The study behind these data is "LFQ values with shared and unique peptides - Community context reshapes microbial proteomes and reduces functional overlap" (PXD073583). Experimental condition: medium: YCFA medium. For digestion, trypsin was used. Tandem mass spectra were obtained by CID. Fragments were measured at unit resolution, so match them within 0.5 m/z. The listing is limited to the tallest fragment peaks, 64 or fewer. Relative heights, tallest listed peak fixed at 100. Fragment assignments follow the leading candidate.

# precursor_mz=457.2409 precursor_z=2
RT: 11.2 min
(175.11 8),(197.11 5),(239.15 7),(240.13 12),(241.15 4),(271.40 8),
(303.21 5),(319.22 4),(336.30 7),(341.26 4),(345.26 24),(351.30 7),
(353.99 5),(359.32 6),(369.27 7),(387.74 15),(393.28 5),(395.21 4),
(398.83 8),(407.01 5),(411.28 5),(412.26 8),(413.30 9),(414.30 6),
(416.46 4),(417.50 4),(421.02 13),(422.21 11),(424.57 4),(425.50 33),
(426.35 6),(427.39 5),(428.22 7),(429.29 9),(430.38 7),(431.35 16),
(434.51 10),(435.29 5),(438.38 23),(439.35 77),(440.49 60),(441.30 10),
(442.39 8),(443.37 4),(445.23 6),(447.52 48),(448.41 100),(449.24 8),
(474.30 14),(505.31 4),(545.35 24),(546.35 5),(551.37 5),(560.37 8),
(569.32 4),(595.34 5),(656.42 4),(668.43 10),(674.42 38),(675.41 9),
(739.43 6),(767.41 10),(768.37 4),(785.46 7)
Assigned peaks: y1 at 175.11, y3 at 345.26, y4 at 474.30, y5 at 545.35, y6 at 674.42, b2 at 240.13, b3 at 369.27, b5 at 569.32, b7 at 739.43, y6-H2O at 656.42, y7-NH3 at 785.46, b5-H2O at 551.37, a3 at 341.26, a4 at 412.26, p-H2O²⁺ at 448.41, y5 13C at 546.35, y6 13C at 675.41
Shortlist:
#1 (pyro)-QKEAEAVR (0.99)
Modifications: cyclisation to pyroglutamate on the N-terminus; Calculated monoisotopic mass: 912.4665 Da; Precursor error: +0.8 ppm; Explained intensity: 34%; Source protein: Flotillin (SAMN02745229_00320, A0A1M5QHN4); Location: 350-357; Species: Butyrivibrio fibrisolvens; Observed mass: 912.467 Da